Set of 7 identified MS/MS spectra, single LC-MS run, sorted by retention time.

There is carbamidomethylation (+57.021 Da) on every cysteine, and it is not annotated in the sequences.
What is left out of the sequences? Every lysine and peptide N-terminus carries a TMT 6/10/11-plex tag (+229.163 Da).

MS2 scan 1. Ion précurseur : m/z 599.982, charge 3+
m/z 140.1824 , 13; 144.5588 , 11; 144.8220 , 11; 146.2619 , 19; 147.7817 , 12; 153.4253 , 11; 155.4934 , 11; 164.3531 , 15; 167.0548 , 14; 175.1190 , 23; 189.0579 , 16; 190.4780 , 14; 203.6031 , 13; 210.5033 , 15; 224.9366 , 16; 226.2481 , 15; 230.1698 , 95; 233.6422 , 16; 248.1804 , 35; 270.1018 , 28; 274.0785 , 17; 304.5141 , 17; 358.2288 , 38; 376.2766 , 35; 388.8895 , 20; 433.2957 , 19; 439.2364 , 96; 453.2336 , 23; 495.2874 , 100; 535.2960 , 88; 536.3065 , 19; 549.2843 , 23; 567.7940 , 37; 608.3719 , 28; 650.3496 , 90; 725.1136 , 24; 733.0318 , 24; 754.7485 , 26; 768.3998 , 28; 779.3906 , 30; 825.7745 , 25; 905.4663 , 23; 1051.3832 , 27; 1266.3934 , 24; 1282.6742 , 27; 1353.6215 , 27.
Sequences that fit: {"QHICHIEGCGK with an M+1 precursor": "99%"}
Modified residues: only the fixed ones; Monoisotopic mass: 1795.9227 Da; Matched intensity: 38%; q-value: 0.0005; Species: Homo sapiens
Fragment matches: {"whole tag": 230.1698, "b1": 358.2288, "y1": 376.2766, "y2": 433.2957, "b5²⁺": 453.2336, "b2": 495.2874, "b3": 608.3719, "y4": 650.3496, "b4": 768.3998, "y5": 779.3906, "b5": 905.4663}

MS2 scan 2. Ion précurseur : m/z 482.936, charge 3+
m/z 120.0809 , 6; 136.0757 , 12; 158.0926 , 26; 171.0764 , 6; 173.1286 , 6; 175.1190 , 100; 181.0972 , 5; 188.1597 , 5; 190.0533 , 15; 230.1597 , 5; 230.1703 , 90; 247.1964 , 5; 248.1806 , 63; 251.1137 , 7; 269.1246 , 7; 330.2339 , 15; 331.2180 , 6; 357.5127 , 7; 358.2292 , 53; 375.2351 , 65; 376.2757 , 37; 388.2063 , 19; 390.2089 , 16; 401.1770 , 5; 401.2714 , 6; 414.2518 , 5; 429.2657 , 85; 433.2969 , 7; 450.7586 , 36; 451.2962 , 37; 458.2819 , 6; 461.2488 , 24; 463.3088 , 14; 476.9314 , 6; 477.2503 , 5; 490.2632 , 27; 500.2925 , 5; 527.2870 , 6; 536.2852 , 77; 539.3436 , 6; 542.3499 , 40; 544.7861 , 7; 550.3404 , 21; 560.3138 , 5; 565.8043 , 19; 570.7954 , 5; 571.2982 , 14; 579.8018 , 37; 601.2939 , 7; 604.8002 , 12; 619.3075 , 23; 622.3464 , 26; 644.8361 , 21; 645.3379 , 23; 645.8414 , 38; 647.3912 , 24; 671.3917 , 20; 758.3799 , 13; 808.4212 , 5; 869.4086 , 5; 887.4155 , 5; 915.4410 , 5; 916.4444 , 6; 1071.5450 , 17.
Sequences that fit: {"QALEREDSIR with an M+1 precursor": "99%"}
Modified residues: only the fixed ones; Monoisotopic mass: 1444.7837 Da; Matched intensity: 56%; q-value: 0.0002; Species: Homo sapiens
Fragment matches: {"y1-NH3": 158.0926, "y1": 175.1190, "whole tag": 230.1703, "a1": 330.2339, "b1": 358.2292, "y3": 375.2351, "y6²⁺": 388.2063, "internal RED": 401.1770, "a2": 401.2714, "b5²⁺": 414.2518, "b2": 429.2657, "parent-NH3³⁺": 476.9314, "y4": 490.2632, "b7²⁺": 536.2852, "b3": 542.3499, "y9²⁺": 544.7861, "b8-H2O²⁺": 570.7954, "b8-H2O²⁺ isotope": 571.2982, "b8²⁺": 579.8018, "y5-H2O": 601.2939, "y5": 619.3075, "b4": 671.3917, "y6-NH3": 758.3799, "y7-NH3": 887.4155}

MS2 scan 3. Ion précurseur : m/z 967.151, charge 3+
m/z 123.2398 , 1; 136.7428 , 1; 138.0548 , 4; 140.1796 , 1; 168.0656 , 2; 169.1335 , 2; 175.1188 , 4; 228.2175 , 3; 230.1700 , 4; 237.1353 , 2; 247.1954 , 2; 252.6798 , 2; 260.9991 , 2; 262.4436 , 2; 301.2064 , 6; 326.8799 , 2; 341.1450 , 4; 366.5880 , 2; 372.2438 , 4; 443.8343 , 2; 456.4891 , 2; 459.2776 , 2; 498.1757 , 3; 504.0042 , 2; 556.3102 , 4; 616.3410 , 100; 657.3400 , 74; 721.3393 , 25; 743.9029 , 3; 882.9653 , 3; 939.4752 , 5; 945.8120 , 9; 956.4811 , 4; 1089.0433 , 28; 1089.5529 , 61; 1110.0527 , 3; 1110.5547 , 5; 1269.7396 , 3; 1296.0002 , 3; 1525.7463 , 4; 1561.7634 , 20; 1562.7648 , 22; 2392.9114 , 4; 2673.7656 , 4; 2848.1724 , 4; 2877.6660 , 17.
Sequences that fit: {"AASM[+15.9949]DPPRATEPVATSNPAGDPVGSTR with an M+2 precursor": "90%"}
Modified residues: oxidation on M4; Monoisotopic mass: 2896.4188 Da; Matched intensity: 68%; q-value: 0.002; Species: Homo sapiens
Fragment matches: {"y1": 175.1188, "whole tag": 230.1700, "b1": 301.2064, "internal PAGD": 341.1450, "b2": 372.2438, "b3": 459.2776, "y6": 616.3410, "b5-CH4SO": 657.3400, "b5": 721.3393, "y10": 956.4811, "y22²⁺": 1089.0433, "y22²⁺ isotope": 1089.5529, "y16": 1525.7463}

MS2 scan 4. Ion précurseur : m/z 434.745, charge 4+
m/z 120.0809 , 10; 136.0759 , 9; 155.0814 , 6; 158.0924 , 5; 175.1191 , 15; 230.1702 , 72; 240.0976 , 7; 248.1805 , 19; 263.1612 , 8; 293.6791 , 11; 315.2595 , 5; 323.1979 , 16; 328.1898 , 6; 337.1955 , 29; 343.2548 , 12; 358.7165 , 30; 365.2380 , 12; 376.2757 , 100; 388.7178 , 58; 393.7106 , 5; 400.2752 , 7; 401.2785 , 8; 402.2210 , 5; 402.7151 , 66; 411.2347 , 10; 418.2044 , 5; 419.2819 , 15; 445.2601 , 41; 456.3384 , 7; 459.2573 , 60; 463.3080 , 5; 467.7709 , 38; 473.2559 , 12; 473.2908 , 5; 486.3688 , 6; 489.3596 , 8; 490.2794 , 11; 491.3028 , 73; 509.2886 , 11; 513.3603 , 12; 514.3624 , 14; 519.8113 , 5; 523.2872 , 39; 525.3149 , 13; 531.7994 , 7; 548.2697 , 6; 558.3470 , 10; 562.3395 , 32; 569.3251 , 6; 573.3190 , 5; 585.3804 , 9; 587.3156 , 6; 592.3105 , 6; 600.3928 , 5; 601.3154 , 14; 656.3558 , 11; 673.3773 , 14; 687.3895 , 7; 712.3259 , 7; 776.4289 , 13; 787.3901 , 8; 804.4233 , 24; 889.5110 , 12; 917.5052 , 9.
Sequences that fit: {"RAESMLQQADK with an M+1 precursor": "99%"}
Modified residues: only the fixed ones; Monoisotopic mass: 1733.9500 Da; Matched intensity: 54%; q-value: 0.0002; Species: Homo sapiens
Fragment matches: {"whole tag": 230.1702, "b3²⁺": 293.6791, "b4-H2O²⁺": 328.1898, "b4²⁺": 337.1955, "y1": 376.2757, "b5-H2O²⁺": 393.7106, "b5²⁺": 402.7151, "b6²⁺": 459.2573, "y2-H2O": 473.2908, "y2": 491.3028, "b7²⁺": 523.2872, "y7²⁺": 531.7994, "y3": 562.3395, "b3-NH3": 569.3251, "b8²⁺": 587.3156, "b4-NH3": 656.3558, "b4": 673.3773, "a5": 776.4289, "b5-NH3": 787.3901, "b5": 804.4233, "a6": 889.5110, "b6": 917.5052}

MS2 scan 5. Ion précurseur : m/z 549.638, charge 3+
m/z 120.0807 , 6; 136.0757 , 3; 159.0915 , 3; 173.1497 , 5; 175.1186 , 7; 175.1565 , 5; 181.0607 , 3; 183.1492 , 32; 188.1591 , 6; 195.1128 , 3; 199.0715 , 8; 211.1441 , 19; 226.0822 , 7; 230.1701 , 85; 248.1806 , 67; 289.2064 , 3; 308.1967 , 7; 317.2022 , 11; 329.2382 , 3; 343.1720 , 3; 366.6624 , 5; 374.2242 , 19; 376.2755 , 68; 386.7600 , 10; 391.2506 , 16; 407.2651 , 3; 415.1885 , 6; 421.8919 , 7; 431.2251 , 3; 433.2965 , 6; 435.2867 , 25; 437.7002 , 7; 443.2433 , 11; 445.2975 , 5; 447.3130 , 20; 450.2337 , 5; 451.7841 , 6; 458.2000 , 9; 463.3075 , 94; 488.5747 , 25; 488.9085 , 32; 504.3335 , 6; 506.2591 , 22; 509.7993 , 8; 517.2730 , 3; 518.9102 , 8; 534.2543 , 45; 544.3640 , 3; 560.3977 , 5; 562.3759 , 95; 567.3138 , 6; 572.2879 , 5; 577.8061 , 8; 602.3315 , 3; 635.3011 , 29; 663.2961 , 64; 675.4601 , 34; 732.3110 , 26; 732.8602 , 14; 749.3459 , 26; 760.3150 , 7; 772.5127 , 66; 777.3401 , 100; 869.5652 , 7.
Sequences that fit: {"SGCENPPIVSK with an M+1 precursor": "99%"}
Modified residues: only the fixed ones; Monoisotopic mass: 1644.8911 Da; Matched intensity: 70%; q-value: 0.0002; Species: Homo sapiens
Fragment matches: {"internal PI-CO": 183.1492, "internal PP": 195.1128, "internal PI": 211.1441, "whole tag": 230.1701, "a1": 289.2064, "internal PPI": 308.1967, "b1": 317.2022, "b2": 374.2242, "y1": 376.2755, "y5²⁺": 386.7600, "internal PPIV": 407.2651, "y6²⁺": 435.2867, "y2-H2O": 445.2975, "y2": 463.3075, "a3": 506.2591, "b3": 534.2543, "y3-H2O": 544.3640, "y3": 562.3759, "a4": 635.3011, "b4": 663.2961, "y4": 675.4601, "a5": 749.3459, "b5-NH3": 760.3150, "y5": 772.5127, "b5": 777.3401, "y6": 869.5652}

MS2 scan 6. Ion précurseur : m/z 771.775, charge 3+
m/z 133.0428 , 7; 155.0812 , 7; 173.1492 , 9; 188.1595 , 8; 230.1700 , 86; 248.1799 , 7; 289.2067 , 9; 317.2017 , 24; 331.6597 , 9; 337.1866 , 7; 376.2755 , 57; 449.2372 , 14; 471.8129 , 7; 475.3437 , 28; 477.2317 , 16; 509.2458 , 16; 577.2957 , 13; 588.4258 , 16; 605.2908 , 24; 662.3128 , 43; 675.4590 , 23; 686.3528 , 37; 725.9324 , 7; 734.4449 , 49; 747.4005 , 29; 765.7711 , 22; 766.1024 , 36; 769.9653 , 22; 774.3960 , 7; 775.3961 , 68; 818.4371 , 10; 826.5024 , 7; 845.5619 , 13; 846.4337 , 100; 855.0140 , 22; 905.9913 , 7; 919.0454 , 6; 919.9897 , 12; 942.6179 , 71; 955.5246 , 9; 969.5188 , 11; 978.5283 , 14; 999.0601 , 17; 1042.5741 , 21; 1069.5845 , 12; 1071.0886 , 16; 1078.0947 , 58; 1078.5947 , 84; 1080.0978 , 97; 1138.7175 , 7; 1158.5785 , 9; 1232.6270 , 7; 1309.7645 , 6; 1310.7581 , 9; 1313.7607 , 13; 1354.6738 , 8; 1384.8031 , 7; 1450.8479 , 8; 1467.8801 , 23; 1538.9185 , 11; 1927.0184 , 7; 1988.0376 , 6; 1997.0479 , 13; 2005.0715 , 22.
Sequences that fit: {"SCQGLAPSQGRPGLSLVK": "99%"}
Modified residues: only the fixed ones; Monoisotopic mass: 2312.3040 Da; Matched intensity: 67%; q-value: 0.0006; Species: Homo sapiens; Specificity: one end was not made by the enzyme
Fragment matches: {"immonium C(cam)": 133.0428, "internal PG": 155.0812, "whole tag": 230.1700, "a1": 289.2067, "b1": 317.2017, "y1": 376.2755, "a2": 449.2372, "y7²⁺": 471.8129, "y2": 475.3437, "b2": 477.2317, "a3": 577.2957, "y3": 588.4258, "b3": 605.2908, "b4": 662.3128, "y4": 675.4590, "b11²⁺": 686.3528, "y12-NH3²⁺": 725.9324, "y12²⁺": 734.4449, "a5": 747.4005, "parent-H2O³⁺": 765.7711, "parent-NH3³⁺": 766.1024, "y13²⁺": 769.9653, "b5": 775.3961, "a6": 818.4371, "y14²⁺": 826.5024, "y6": 845.5619, "b6": 846.4337, "y15²⁺": 855.0140, "y16²⁺": 919.0454, "b16²⁺": 919.9897, "y7": 942.6179, "b17²⁺": 969.5188, "y17²⁺": 999.0601, "y9-NH3": 1138.7175, "b9": 1158.5785, "b11-NH3": 1354.6738, "y12-NH3": 1450.8479, "y12": 1467.8801, "y13": 1538.9185}

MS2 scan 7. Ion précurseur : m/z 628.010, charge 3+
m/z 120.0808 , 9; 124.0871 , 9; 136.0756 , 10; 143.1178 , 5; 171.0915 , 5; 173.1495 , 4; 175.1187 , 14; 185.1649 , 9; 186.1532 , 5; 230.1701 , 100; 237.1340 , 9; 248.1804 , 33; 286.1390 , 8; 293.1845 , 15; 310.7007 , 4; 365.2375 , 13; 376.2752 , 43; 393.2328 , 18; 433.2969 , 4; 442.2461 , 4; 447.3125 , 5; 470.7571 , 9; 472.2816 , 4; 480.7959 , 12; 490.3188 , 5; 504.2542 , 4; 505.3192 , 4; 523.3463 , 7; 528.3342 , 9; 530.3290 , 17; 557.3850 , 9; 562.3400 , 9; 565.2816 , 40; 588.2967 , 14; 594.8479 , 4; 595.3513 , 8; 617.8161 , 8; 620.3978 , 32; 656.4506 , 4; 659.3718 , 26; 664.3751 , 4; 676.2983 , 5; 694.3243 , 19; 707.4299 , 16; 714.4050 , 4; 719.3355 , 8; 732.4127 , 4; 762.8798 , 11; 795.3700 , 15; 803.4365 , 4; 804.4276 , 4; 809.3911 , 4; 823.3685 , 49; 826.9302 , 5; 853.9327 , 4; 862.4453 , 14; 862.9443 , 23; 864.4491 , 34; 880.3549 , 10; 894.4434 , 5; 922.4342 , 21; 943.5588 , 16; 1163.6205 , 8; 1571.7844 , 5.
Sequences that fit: {"YGDEEVPRSPFK": "99%"}
Modified residues: only the fixed ones; Monoisotopic mass: 1881.0038 Da; Matched intensity: 59%; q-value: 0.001; Species: Homo sapiens; Specificity: one end was not made by the enzyme
Fragment matches: {"immonium F": 120.0808, "immonium Y": 136.0756, "whole tag": 230.1701, "y3²⁺": 310.7007, "a1": 365.2375, "y1": 376.2752, "b1": 393.2328, "y6-NH3²⁺": 472.2816, "y6²⁺": 480.7959, "y2": 523.3463, "y7²⁺": 530.3290, "b3": 565.2816, "b8²⁺": 588.2967, "y8²⁺": 594.8479, "y3": 620.3978, "y9²⁺": 659.3718, "b4": 694.3243, "y4": 707.4299, "a5": 795.3700, "b5": 823.3685, "a6": 894.4434, "b6": 922.4342, "y6-NH3": 943.5588}

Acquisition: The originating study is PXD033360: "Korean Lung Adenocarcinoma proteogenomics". The sample was obtained from Homo sapiens. The sample: material: lung tissue; clinical group: never-smoker lung adenocarcinoma without EGFR or ALK alteration; extract: tryptic peptides, high-pH reversed-phase fraction, global proteome; fraction: 14. For digestion, trypsin was used. Recorded with HCD fragmentation (instrument: Q Exactive).